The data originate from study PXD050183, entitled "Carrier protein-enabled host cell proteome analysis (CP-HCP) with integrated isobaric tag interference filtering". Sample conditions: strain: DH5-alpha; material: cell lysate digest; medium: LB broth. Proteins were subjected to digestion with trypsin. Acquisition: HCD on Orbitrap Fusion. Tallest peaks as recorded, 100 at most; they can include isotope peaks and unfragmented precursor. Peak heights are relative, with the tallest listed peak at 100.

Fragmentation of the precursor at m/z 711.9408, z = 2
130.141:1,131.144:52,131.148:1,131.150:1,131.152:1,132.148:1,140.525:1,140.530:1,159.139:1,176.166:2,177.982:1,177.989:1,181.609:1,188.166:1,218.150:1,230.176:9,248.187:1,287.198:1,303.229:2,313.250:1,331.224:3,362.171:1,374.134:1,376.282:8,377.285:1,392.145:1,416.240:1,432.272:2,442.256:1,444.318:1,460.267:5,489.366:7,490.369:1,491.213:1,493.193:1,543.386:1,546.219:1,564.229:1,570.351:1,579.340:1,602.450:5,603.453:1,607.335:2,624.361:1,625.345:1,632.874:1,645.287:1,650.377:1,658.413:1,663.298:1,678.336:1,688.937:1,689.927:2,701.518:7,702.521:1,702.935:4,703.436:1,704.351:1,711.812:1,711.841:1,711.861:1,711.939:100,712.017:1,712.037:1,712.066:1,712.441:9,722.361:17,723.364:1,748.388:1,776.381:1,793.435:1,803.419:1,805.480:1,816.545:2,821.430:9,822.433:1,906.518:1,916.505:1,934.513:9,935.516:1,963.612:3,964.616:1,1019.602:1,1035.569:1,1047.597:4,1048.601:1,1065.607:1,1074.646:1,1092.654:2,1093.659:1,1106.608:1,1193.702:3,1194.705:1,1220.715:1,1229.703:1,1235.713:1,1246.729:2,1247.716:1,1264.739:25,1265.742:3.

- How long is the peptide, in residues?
  Length: 8 residues.

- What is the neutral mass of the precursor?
  Taking the proton mass 1.00728 off the m/z and then multiplying by 2 gives 1421.867 Da.

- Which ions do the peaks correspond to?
  376.282 → y1 +K(tmt)
489.366 → y2 +L
602.450 → y3 +I
701.518 → y4 +V
816.545 → y5 +D
963.612 → y6 +F
1092.654 → y7 +E
331.224 → b1 +(tmt)-T
460.267 → b2 +E
607.335 → b3 +F
722.361 → b4 +D
821.430 → b5 +V
934.513 → b6 +I
1047.597 → b7 +L
1074.646 → y7-H2O
442.256 → b2-H2O
704.351 → b4-H2O
803.419 → b5-H2O
916.505 → b6-H2O
303.229 → a1
432.272 → a2
579.340 → a3
793.435 → a5
906.518 → a6
1019.602 → a7
702.935 → parent-H2O^2
711.939 → parent^2
362.171 → internal-FDV
130.141 → tag reporter
131.144 → tag reporter
131.148 → tag reporter
131.150 → tag reporter
131.152 → tag reporter
377.285 → y1 13C
490.369 → y2 13C
603.453 → y3 13C
702.521 → y4 13C
703.436 → parent-H2O^2 13C
723.364 → b4 13C
822.433 → b5 13C
935.516 → b6 13C
964.616 → y6 13C
1048.601 → b7 13C
1093.659 → y7 13C

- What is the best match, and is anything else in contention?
  (tmt)-TEFDVILK(tmt) (0.99)

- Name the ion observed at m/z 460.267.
  Peak at m/z 460.267, assigned b2: the first 2 residues (TE), charge 1+.

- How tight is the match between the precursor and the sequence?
  Calculation gives m/z 711.9341, hence an error of +9.5 ppm.

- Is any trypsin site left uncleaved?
  No, none.

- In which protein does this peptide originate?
  Large ribosomal subunit protein bL12 (rplL, P0A7K4), residues 53 to 60.